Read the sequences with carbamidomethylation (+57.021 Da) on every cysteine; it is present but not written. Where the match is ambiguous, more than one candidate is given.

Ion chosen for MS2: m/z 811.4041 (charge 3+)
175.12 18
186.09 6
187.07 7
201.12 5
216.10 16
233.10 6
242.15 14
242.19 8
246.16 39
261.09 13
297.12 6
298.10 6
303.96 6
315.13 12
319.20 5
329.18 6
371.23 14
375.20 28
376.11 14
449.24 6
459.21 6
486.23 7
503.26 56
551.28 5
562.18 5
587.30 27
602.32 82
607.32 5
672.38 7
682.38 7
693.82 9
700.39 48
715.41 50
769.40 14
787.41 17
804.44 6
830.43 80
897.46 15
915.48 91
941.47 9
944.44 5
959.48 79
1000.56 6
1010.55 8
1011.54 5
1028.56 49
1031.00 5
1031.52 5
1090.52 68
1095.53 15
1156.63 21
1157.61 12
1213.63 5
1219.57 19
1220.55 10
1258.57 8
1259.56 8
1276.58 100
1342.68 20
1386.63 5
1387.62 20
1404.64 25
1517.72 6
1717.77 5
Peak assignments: y1+ 175.12 | y2+ 246.16 | y3+ 375.20 | y4+ 503.26 | y5+ 602.32 | y6+ 715.41 | y7+ 830.43 | y8+ 959.48 | y9+ 1090.52 | y10+ 1219.57 | y11+ 1276.58 | y12+ 1404.64 | y13+ 1517.72 | b2+ 242.19 | b3+ 371.23 | b5+ 587.30 | b6+ 700.39 | b7+ 787.41 | b8+ 915.48 | b9+ 1028.56 | b10+ 1156.63 | b11+ 1213.63 | b11++ 607.32 | b12+ 1342.68 | y4-NH3+ 486.23 | y8-H2O+ 941.47 | y11-H2O+ 1258.57 | y11-NH3+ 1259.56 | y12-H2O+ 1386.63 | y12-NH3+ 1387.62 | y12-H2O++ 693.82 | b6-H2O+ 682.38 | b7-H2O+ 769.40 | b8-H2O+ 897.46 | b8-H2O++ 449.24 | b9-H2O+ 1010.55 | b9-NH3+ 1011.54 | a9+ 1000.56 | internal QG 186.09 | internal GE 187.07 | internal IS 201.12 | internal SQ 216.10 | internal EM-CO 233.10 | internal QI 242.15 | internal EM 261.09 | internal QGE-H2O 297.12 | internal QGE 315.13 | internal ISQ 329.18 | internal MED 376.11 | internal LETD 459.21
Putative peptide: KLETDISQIQGEMEDIVQEAR [very high, 99%]
Modified residues: none; Chemical formula: C101H170N28O39S; Theoretical neutral mass: 2431.1901 Da; Explained intensity: 92%; Backbone bonds with an ion: 18 of 20; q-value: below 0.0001; Residues whose order the peaks leave open: K1-L2, T4-D5

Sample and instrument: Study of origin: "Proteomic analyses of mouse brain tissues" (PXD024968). The analysed material came from Mus musculus. Proteolysis: trypsin. Instrument: Q Exactive HF, HCD.